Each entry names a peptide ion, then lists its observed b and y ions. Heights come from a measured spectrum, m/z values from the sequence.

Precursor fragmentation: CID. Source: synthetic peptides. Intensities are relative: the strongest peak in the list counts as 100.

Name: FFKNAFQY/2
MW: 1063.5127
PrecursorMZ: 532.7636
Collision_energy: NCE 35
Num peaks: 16
182.0812 34 y1
269.1446 2 b4²⁺
295.1441 35 b2
310.1397 27 y2
378.1974 7 b6²⁺
423.2391 9 b3
442.2267 100 b7²⁺
457.2082 22 y3
459.2294 3 y7²⁺
537.2820 4 b4
608.3191 34 b5
642.2882 10 y5
755.3875 67 b6
770.3832 85 y6
883.4461 84 b7
917.4516 7 y7

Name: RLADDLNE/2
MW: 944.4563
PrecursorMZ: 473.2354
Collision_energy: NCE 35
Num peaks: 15
148.0604 19 y1
228.6319 3 b4²⁺
262.1034 36 y2
270.1924 3 b2
341.2296 8 b3
342.6874 20 b6²⁺
375.1874 5 y3
399.7089 37 b7²⁺
456.2565 59 b4
490.2144 2 y4
571.2834 24 b5
605.2413 2 y5
676.2784 1 y6
684.3675 100 b6
798.4105 89 b7

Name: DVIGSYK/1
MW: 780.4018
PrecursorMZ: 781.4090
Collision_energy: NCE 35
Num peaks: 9
310.1761 30 y2
328.1867 6 b3
385.2082 10 b4
397.2082 24 y3
454.2296 83 y4
472.2402 19 b5
567.3137 100 y5
635.3035 12 b6
666.3821 72 y6

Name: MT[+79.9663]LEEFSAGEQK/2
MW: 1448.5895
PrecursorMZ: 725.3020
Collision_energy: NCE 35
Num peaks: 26
275.1714 12 y2
310.1559 2 y6²⁺
313.0618 9 b2
383.6901 2 y7²⁺
404.2140 9 y3
426.1458 7 b3
448.2114 2 y8²⁺
461.2354 48 y4
512.7327 9 y9²⁺
532.2725 32 y5
555.1884 29 b4
569.2748 5 y10²⁺
619.3046 100 y6
659.7817 7 y11²⁺
684.2310 28 b5
766.3730 73 y7
831.2994 9 b6
895.4156 59 y8
918.3315 6 b7
989.3686 4 b8
1024.4581 45 y9
1046.3900 4 b9
1137.5422 28 y10
1175.4326 5 b10
1303.4912 6 b11
1318.5563 5 y11

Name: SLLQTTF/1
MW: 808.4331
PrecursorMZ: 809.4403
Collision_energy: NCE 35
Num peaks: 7
314.2074 8 b3
368.1816 3 y3
442.2660 18 b4
496.2402 24 y4
543.3137 40 b5
609.3243 33 y5
644.3614 100 b6

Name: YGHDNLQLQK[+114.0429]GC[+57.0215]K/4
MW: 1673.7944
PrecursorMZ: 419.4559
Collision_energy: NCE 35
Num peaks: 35
147.1128 6 y1
221.0921 1 b2
237.0926 8 b4²⁺
245.4586 2 y5³⁺
283.1533 5 y6³⁺
294.1141 4 b5²⁺
303.6550 20 y4²⁺
307.1435 11 y2
325.8395 3 y7³⁺
350.6561 17 b6²⁺
358.1510 9 b3
364.1649 62 y3
367.6843 14 y5²⁺
401.5485 57 y9³⁺
424.2263 11 y6²⁺
437.8862 5 b10³⁺
439.8908 6 y10³⁺
456.8933 8 b11³⁺
471.2274 23 b8²⁺
473.1779 5 b4
485.5771 14 y11³⁺
488.2556 47 y7²⁺
504.5843 100 y12³⁺
510.2369 5 b12³⁺
535.2567 21 b9²⁺
544.7977 15 y8²⁺
587.2208 11 b5
601.8192 10 y9²⁺
606.3028 31 y4
656.3256 17 b10²⁺
659.3326 3 y10²⁺
700.3049 10 b6
734.3614 5 y5
828.3635 7 b7
847.4454 3 y6